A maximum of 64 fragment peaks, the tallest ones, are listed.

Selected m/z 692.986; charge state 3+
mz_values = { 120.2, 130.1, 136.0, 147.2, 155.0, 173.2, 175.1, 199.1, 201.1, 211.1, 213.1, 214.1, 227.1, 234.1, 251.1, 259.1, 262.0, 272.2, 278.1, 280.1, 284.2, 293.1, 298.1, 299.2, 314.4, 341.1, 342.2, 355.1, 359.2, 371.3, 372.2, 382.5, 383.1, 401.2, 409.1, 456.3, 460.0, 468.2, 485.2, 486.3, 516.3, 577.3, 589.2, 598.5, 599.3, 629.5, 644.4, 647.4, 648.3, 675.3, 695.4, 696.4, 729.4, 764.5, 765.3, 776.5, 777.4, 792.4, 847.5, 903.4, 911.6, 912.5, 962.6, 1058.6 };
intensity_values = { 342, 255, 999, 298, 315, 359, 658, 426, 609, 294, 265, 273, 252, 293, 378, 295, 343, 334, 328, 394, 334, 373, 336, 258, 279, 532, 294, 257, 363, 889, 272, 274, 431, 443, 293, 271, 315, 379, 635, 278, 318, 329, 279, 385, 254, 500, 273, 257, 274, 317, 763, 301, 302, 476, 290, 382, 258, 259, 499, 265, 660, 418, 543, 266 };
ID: ATENDIYNFFS[Phospho]PLNPVR
Estimated confidence: secure, 99%
Other contenders: none
PTMs: phosphorylation on S11
Calculated monoisotopic mass: 2075.9354 Da
Intensity explained: 32%
Backbone bonds with an ion: 7 of 16
Assigned peaks: Imm-F 120.2 | Imm-Y 136.0 | b2 173.2 | y1 175.1 | b3-H2O 284.2 | y3 371.3 | y3 isotope 372.2 | y8-H3PO4++ 456.3 | y4 485.2 | y4 isotope 486.3 | y5 598.5 | b6 644.4 | y6 695.4 | y6 isotope 696.4 | y7-H3PO4 764.5 | y7-H3PO4 isotope 765.3 | y9-H3PO4 1058.6

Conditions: This sample is of Mus musculus origin. Run on Orbitrap Fusion Lumos. The fragment scans are low resolution (about ±0.5 m/z).